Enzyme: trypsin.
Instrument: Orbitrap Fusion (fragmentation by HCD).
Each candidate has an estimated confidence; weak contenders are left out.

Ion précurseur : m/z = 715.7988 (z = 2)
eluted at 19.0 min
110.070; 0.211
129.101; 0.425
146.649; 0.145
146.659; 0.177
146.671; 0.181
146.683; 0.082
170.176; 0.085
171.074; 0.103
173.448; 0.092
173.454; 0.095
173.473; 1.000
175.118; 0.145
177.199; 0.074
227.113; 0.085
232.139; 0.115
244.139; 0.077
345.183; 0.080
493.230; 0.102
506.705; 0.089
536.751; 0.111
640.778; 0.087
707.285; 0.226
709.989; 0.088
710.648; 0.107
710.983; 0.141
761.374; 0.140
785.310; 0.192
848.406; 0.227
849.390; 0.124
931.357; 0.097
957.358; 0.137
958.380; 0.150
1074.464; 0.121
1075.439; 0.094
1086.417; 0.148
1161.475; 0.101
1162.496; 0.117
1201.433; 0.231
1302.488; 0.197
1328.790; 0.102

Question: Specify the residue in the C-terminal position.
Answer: R, arginine.

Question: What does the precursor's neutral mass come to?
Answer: The neutral mass is 1429.583 Da, from (m/z − 1.00728) × 2.

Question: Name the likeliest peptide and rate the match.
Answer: KTDEGDYTC(+57.02)EGR
Confidence: 0.99

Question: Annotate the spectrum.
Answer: 1201.433 is y10 | 707.285 is precursor-NH3++ | 1302.488 is y11 | 785.310 is y6 | 1086.417 is y9 | 175.118 is y1 | 957.358 is y8 | 232.139 is y2 | 345.183 is b3

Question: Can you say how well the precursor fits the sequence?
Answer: The calculated m/z is 715.7963, so the error is +3.5 ppm.

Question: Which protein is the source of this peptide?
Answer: Neural cell adhesion molecule 1-like isoform X7 (ROHU_020500, A0A498NCZ9), residues 165 to 176 (not unique: other genes encoding it, 1).

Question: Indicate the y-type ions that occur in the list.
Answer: y1, y2, y6, y8, y9, y10 and y11.